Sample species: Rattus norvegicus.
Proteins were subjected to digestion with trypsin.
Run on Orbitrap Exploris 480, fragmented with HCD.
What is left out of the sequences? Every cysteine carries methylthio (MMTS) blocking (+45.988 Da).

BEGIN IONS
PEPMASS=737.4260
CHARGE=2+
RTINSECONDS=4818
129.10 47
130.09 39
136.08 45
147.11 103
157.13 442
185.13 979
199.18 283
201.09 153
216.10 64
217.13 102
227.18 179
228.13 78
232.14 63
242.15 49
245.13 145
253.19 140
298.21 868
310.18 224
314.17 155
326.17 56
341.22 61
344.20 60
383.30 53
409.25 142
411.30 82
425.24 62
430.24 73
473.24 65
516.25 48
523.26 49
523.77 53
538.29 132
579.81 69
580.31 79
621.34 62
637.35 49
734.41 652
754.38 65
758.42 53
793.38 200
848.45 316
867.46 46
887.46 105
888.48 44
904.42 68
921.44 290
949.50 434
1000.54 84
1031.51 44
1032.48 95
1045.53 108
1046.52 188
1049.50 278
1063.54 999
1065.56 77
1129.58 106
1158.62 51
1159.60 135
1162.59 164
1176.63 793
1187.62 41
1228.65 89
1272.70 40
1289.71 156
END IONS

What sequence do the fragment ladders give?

Given a precursor m/z of 737.4260 and a charge of 2+, the neutral mass equals 1472.837 Da.

From a start of water plus a proton (19.018), the y ions read from the C-terminal end:
y1 147.11: +128.09 = K
y2 310.18: +163.07 = Y
y3 409.25: +99.07 = V
y4 538.29: +129.04 = E
y5 637.35: +99.06 = V
y6 734.41: +97.06 = P
y7 848.45: +114.04 = N
y8 949.50: +101.05 = T
y9 1063.54: +114.04 = N
y10 1176.63: +113.09 = L/I
y11 1289.71: +113.08 = L/I
The last y ion falls 184.13 short of MH+, which corresponds to a gap, perhaps A + L/I

b-ion ladder, read starting at the N-terminus, from a single proton (1.007):
b2 185.13: +184.12 = a gap, perhaps A + L/I
b3 298.21: +113.08 = L/I
b4 411.30: +113.09 = L/I

That gives (184.12 Da)LLNTNPVEVYK; these steps do not settle the rest. Mass does not tell L from I, so L stands for either.

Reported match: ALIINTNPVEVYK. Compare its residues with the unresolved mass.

AL weighs 184.121, for the gap of 184.12.
Calculated mass 1472.824 Da; observed 1472.837 Da.

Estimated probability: 0.99
Ion assignments:
- y1-H2O, 129.10
- y1-NH3, 130.09
- imm Y, 136.08
- y1, 147.11
- a2, 157.13
- b2, 185.13
- LI-CO internal, 199.18
- NT internal, 216.10
- LI internal, 227.18
- IN internal, 228.13
- b3, 298.21
- y2, 310.18
- PVE internal, 326.17
- IIN internal, 341.22
- a4, 383.30
- y3, 409.25
- b4, 411.30
- PVEV internal, 425.24
- y9-H2O 2+, 523.26
- y9-NH3 2+, 523.77
- y4, 538.29
- y10-H2O 2+, 579.81
- y10-H2O 2+ M+1, 580.31
- y5, 637.35
- y6, 734.41
- y7, 848.45
- y8, 949.50
- y9-H2O, 1045.53
- y9-NH3, 1046.52
- y9, 1063.54
- y10-H2O, 1158.62
- y10-NH3, 1159.60
- y10, 1176.63
- y11-NH3, 1272.70
- y11, 1289.71
Likely co-fragmented peptide: PFVELETNLPASR/2 at m/z 736.90, with b2 245.13, b3 344.20, y4 430.24, b4 473.24, y7 758.42, y8 887.46, y9 1000.54, y10 1129.58, y11 1228.65